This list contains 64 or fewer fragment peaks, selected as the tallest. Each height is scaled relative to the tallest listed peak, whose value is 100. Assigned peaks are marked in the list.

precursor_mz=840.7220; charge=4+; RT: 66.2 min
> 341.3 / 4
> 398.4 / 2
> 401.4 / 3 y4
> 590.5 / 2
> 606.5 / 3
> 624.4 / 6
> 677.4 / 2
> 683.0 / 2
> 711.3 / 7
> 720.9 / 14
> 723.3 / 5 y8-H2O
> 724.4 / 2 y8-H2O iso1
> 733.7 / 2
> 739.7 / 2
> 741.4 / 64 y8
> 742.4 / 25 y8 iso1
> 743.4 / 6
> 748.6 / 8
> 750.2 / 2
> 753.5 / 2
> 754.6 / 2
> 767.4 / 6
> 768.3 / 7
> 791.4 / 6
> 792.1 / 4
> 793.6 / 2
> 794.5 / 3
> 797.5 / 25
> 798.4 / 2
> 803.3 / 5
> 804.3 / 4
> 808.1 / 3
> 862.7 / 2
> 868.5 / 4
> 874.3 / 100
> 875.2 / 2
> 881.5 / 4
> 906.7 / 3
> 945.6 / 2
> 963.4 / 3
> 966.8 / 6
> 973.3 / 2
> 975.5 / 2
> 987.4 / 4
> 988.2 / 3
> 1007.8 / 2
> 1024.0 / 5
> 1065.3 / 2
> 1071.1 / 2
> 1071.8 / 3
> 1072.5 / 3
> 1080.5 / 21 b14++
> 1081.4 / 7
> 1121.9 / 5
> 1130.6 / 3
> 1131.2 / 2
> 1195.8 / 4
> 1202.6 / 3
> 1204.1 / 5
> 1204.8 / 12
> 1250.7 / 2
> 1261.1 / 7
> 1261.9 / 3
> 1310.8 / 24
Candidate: [iTRAQ8plex]-ITK[iTRAQ8plex]LDQILLNGNNITM[Oxidation]LVPGGEGPEV
Estimated confidence: 90%
Monoisotopic mass: 3358.8632 Da
Error: -1.3 ppm
Bonds covered: 3 of 25
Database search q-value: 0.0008
Measured neutral mass: 3358.859 Da
Order taken from the database: I1-I14, T15-V18, P19-E22, G23-V26

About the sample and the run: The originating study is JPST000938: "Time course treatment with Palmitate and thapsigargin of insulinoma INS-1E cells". The biological source of the sample is Rattus rattus. Recorded for this sample: material: INS-1E insulinoma cells; strain: INS-1E. Protease used: trypsin. Note that the data were acquired on LTQ Orbitrap Velos with CID fragmentation. Fragments were measured at unit resolution, so match them within 0.5 m/z.